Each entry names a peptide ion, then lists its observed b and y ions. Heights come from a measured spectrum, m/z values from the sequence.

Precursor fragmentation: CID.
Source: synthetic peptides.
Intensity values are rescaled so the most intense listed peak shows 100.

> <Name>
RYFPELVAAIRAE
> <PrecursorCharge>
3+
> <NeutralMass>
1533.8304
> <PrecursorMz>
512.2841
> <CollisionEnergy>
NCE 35
M/Z & Abundance & assignment \\
219.098 & 5 & y2 \\
280.164 & 2 & y5^2+ \\
315.682 & 14 & y6^2+ \\
365.216 & 14 & y7^2+ \\
375.199 & 11 & y3 \\
403.713 & 15 & b6^2+ \\
421.758 & 4 & y8^2+ \\
453.248 & 85 & b7^2+ \\
467.240 & 3 & b3 \\
488.283 & 100 & y4 \\
524.285 & 32 & b9^2+ \\
559.320 & 43 & y5 \\
580.827 & 15 & b10^2+ \\
630.357 & 44 & y6 \\
658.877 & 28 & b11^2+ \\
693.336 & 6 & b5 \\
694.396 & 13 & b12^2+ \\
729.425 & 5 & y7 \\
806.420 & 22 & b6 \\
905.488 & 9 & b7 \\
976.525 & 1 & b8 \\
1047.562 & 1 & b9 \\

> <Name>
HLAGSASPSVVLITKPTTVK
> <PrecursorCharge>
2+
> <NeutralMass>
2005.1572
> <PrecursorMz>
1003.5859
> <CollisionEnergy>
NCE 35
M/Z & Abundance & assignment \\
322.187 & 3 & b3 \\
379.209 & 2 & b4 \\
448.277 & 5 & y4 \\
466.241 & 5 & b5 \\
503.769 & 1 & b11^2+ \\
537.278 & 14 & b6 \\
545.329 & 32 & y5 \\
560.311 & 2 & b12^2+ \\
624.310 & 32 & b7 \\
673.424 & 14 & y6 \\
691.935 & 3 & y13^2+ \\
721.363 & 2 & b8 \\
735.451 & 4 & y14^2+ \\
770.969 & 2 & y15^2+ \\
774.472 & 39 & y7 \\
808.395 & 4 & b9 \\
814.485 & 1 & y16^2+ \\
830.475 & 1 & b17^2+ \\
842.996 & 6 & y17^2+ \\
878.514 & 55 & y18^2+ \\
880.999 & 2 & b18^2+ \\
887.556 & 24 & y8 \\
907.463 & 19 & b10 \\
930.533 & 9 & b19^2+ \\
935.056 & 21 & y19^2+ \\
1006.532 & 4 & b11 \\
1099.708 & 20 & y10 \\
1119.616 & 29 & b12 \\
1198.777 & 6 & y11 \\
1232.700 & 62 & b13 \\
1285.809 & 5 & y12 \\
1333.747 & 25 & b14 \\
1382.862 & 100 & y13 \\
1461.842 & 39 & b15 \\
1469.894 & 49 & y14 \\
1540.931 & 20 & y15 \\
1627.963 & 8 & y16 \\
1659.943 & 2 & b17 \\
1684.984 & 36 & y17 \\
1756.021 & 64 & y18 \\

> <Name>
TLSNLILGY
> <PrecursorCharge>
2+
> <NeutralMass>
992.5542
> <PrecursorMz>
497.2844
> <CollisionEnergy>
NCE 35
M/Z & Abundance & assignment \\
182.081 & 35 & y1 \\
215.139 & 2 & b2 \\
239.103 & 37 & y2 \\
352.187 & 100 & y3 \\
416.214 & 6 & b4 \\
465.271 & 70 & y4 \\
529.298 & 47 & b5 \\
578.355 & 5 & y5 \\
642.382 & 100 & b6 \\
692.398 & 2 & y6 \\
755.466 & 52 & b7 \\
779.430 & 2 & y7 \\
812.488 & 30 & b8 \\

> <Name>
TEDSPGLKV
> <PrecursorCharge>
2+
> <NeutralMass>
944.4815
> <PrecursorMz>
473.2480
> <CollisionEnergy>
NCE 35
M/Z & Abundance & assignment \\
231.098 & 14 & b2 \\
246.181 & 4 & y2 \\
346.124 & 5 & b3 \\
414.709 & 100 & b8^2+ \\
416.287 & 3 & y4 \\
422.724 & 2 & y8^2+ \\
433.157 & 4 & b4 \\
513.340 & 9 & y5 \\
600.372 & 23 & y6 \\
700.315 & 5 & b7 \\
715.398 & 41 & y7 \\
828.410 & 7 & b8 \\

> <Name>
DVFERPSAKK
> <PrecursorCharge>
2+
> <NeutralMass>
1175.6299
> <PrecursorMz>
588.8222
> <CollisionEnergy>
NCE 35
M/Z & Abundance & assignment \\
215.103 & 9 & b2 \\
275.208 & 4 & y2 \\
343.719 & 3 & y6^2+ \\
346.245 & 2 & y3 \\
362.171 & 5 & b3 \\
408.240 & 1 & y7^2+ \\
433.277 & 3 & y4 \\
481.775 & 40 & y8^2+ \\
491.214 & 4 & b4 \\
515.769 & 5 & b9^2+ \\
530.330 & 16 & y5 \\
531.309 & 75 & y9^2+ \\
647.315 & 24 & b5 \\
686.431 & 24 & y6 \\
815.473 & 12 & y7 \\
831.400 & 5 & b7 \\
902.437 & 28 & b8 \\
962.542 & 21 & y8 \\
1030.532 & 100 & b9 \\

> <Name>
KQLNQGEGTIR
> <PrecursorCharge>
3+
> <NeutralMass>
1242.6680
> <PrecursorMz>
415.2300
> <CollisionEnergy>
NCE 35
M/Z & Abundance & assignment \\
175.119 & 2 & y1 \\
223.640 & 2 & y4^2+ \\
242.648 & 2 & b4^2+ \\
257.161 & 3 & b2 \\
288.203 & 7 & y2 \\
306.677 & 29 & b5^2+ \\
316.672 & 7 & y6^2+ \\
335.188 & 26 & b6^2+ \\
370.245 & 17 & b3 \\
380.701 & 9 & y7^2+ \\
389.251 & 8 & y3 \\
399.709 & 100 & b7^2+ \\
428.220 & 11 & b8^2+ \\
437.723 & 17 & y8^2+ \\
446.272 & 62 & y4 \\
478.743 & 2 & b9^2+ \\
484.288 & 62 & b4 \\
494.265 & 6 & y9^2+ \\
535.285 & 1 & b10^2+ \\
558.294 & 2 & y10^2+ \\
575.315 & 17 & y5 \\
612.346 & 7 & b5 \\
632.336 & 14 & y6 \\
669.368 & 4 & b6 \\